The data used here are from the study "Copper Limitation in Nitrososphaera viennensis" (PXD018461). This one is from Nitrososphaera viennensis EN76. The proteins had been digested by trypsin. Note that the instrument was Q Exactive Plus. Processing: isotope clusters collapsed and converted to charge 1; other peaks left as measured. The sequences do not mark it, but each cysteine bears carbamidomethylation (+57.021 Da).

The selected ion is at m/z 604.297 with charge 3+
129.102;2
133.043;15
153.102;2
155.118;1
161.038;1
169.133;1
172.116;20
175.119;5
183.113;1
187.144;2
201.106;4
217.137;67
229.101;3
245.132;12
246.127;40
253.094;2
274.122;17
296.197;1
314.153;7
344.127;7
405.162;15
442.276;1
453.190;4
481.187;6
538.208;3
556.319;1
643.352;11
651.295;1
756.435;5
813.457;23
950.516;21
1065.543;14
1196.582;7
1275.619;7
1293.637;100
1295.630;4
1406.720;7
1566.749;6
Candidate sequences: {"MLCIPMDHGISNGPIR": 0.99}
Theoretical neutral mass: 1809.8688 Da
Cleavages seen: 12 of 15
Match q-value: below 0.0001
Source protein: 2-amino-3,7-dideoxy-D-threo-hept-6-ulosonate synthase (aroGFH, A0A060HNK9)
Position in protein: 18-33
Observed mass: 1809.869 Da
Order taken from the database: M1-L2, G13-I15
Peaks accounted for: 1293.64 = y12, 217.14 = a2, 246.13 = int. LC-CO, 813.46 = y8, 950.52 = y9, 274.12 = int. LC, 405.16 = b3, 133.04 = immonium C(cam), 1065.54 = y10, 245.13 = b2, 643.35 = y6, 1406.72 = y13, 1275.62 = y12-H2O, 344.13 = int. PMD, 1196.58 = y11, 1566.75 = y14, 481.19 = int. PMDH, 175.12 = y1, 756.44 = y7, 201.11 = int. PM-CO, 229.10 = int. PM, 538.21 = int. PMDHG, 253.09 = int. DH, 556.32 = y5, 651.30 = int. PMDHGI, 442.28 = y4